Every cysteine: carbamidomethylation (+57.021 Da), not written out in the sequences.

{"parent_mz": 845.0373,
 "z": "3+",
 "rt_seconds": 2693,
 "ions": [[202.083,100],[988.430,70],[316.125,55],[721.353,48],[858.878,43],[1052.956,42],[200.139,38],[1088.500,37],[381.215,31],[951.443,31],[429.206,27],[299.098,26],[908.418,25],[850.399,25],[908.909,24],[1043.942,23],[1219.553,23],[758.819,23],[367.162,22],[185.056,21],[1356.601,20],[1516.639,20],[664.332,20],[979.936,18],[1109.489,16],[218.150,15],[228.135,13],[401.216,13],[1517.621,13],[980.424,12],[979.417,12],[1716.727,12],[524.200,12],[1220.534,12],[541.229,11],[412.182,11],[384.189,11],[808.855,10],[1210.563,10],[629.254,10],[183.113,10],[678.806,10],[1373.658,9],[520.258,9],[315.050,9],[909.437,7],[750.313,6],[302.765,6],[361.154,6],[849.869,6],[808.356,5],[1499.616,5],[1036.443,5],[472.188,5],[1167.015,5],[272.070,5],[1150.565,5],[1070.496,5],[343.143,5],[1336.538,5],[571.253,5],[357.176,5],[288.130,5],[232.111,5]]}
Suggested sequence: SNNLECVTVCHMHTEGPGEYAK
P(correct): 0.99
Share of listed intensity explained: 80%
Bond coverage: 17 of 21
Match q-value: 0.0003
Source protein: GM14349p (anon-WO0153538.36, Q9VAC1)
Location: 86-107
Species: Drosophila melanogaster
Annotation: 185.056 -> b2-NH3+, 200.139 -> y2-H2O+, 202.083 -> b2+, 218.150 -> y2+, 228.135 -> internal-NL, 288.130 -> a3+, 299.098 -> b3-NH3+, 316.125 -> b3+, 343.143 -> internal-CVT-H2O, 357.176 -> internal-NLE, 361.154 -> internal-CVT, 381.215 -> y3+, 401.216 -> a4+, 412.182 -> b4-NH3+, 429.206 -> b4+, 541.229 -> b5-NH3+, 664.332 -> y6+, 678.806 -> y12++, 721.353 -> y7+, 750.313 -> y13-NH3++, 758.819 -> y13++, 808.356 -> y14++, 808.855 -> y14++ M+1, 849.869 -> y15-H2O++, 850.399 -> y8+, 858.878 -> y15++, 908.418 -> y16++, 951.443 -> y9+, 979.417 -> y17-H2O++, 988.430 -> y17++, 1043.942 -> y18-H2O++, 1052.956 -> y18++, 1070.496 -> y10-H2O+, 1088.500 -> y10+, 1109.489 -> y19++, 1219.553 -> y11+, 1356.601 -> y12+, 1499.616 -> y13-NH3+, 1516.639 -> y13+, 1716.727 -> y15+

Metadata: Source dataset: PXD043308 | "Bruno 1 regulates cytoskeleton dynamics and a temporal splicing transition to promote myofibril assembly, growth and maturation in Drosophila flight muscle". Origin (species): Drosophila melanogaster. Conditions of this sample: material: flight muscle. The sample was digested using trypsin. MS/MS on Q Exactive HF, fragmentation by HCD.